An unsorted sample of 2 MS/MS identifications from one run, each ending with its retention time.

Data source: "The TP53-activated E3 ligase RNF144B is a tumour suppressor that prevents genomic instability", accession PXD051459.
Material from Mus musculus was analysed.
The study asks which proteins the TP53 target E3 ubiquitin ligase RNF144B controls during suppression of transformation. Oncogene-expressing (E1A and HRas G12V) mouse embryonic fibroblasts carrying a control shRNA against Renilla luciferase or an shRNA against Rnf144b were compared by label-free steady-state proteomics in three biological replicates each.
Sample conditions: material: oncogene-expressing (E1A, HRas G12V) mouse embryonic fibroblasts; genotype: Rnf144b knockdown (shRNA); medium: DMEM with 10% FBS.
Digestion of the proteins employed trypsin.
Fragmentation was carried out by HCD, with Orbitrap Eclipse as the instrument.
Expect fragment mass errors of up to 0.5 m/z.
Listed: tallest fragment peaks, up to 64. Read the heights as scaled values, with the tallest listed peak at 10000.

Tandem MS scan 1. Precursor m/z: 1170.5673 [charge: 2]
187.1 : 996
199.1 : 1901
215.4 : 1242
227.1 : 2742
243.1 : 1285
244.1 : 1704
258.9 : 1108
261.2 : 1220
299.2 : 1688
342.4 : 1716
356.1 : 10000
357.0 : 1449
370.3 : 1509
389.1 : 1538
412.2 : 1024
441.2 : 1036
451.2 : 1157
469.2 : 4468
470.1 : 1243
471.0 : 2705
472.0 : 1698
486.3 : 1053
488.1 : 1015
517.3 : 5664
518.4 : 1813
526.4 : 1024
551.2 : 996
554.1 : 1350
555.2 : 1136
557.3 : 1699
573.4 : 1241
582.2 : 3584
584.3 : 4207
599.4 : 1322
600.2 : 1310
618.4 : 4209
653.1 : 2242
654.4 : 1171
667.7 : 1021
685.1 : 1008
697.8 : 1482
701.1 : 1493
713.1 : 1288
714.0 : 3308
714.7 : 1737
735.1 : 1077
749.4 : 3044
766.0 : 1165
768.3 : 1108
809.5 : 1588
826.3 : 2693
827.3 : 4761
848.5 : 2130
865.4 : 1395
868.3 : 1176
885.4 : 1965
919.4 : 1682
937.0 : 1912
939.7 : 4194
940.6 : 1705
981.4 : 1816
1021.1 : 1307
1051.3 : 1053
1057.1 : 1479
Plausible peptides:
- ELDPEEILPSNPSAVMTPGSEK | 99%
Assignments:
517.3: y5
618.4: y6
584.3: b5
939.7: b8
749.4: y7
826.3: b7
653.1: y13++
848.5: y8
518.4: y5 iso1
940.6: b8 iso1
919.4: y9
243.1: b2
tR = 88.3 min

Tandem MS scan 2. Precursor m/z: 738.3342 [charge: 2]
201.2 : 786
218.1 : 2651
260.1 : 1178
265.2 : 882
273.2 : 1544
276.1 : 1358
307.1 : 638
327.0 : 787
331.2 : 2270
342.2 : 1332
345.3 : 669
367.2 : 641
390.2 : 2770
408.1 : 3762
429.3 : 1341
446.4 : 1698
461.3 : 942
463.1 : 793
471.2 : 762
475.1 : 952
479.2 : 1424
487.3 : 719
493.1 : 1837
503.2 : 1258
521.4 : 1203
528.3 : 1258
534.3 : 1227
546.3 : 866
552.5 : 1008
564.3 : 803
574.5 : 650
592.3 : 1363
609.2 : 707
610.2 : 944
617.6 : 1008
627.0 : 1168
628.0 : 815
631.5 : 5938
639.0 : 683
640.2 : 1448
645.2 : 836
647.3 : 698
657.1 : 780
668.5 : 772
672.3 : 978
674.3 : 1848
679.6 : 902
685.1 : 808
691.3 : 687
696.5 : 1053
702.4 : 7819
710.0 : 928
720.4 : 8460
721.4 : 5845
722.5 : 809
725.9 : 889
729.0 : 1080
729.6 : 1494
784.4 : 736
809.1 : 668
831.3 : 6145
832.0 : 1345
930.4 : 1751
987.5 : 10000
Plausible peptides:
- SGQSEGVEAPEETR | 99%
Assignments:
987.5: y9
702.4: y6
831.3: y7
631.5: y5
930.4: y8
273.2: b3
729.6: prec-H2O++
276.1: y2
342.2: b4-H2O
528.3: b6-H2O
534.3: y4
461.3: a5
546.3: b6
645.2: b7
471.2: b5-H2O
tR = 21.1 min